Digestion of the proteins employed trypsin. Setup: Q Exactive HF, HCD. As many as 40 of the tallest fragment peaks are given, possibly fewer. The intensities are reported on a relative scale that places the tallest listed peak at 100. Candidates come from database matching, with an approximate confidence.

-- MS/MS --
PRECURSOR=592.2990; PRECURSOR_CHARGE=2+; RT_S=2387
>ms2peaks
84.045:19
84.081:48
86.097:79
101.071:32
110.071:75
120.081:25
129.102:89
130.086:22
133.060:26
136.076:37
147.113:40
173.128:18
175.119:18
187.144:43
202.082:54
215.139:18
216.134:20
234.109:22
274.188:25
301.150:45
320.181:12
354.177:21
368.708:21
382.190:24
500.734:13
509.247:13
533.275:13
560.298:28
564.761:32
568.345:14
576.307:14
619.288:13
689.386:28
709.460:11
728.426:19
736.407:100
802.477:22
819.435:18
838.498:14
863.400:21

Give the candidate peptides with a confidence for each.
SNVM(ox)PHVEVR
Estimated confidence: 99%

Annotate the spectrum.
[(84.05, "imm. E-H2O"), (110.07, "imm. H"), (175.12, "y1"), (202.08, "b2"), (274.19, "y2"), (301.15, "b3"), (320.18, "y5++"), (368.71, "y6++"), (560.30, "precursor-CH4SO++"), (736.41, "y6")]

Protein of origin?
Small ribosomal subunit protein uS7 (rpsG, A0A1H4N8S9, Maribacter dokdonensis), residues 69 to 78; it is shared, with other genes numbering 1.

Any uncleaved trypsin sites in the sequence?
No.

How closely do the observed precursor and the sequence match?
From the calculated m/z, 592.2980, an error of +1.6 ppm follows.

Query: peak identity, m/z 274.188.
The peak at m/z 274.188 is assigned to y2, which represents the last 2 residues (VR), charge 1+.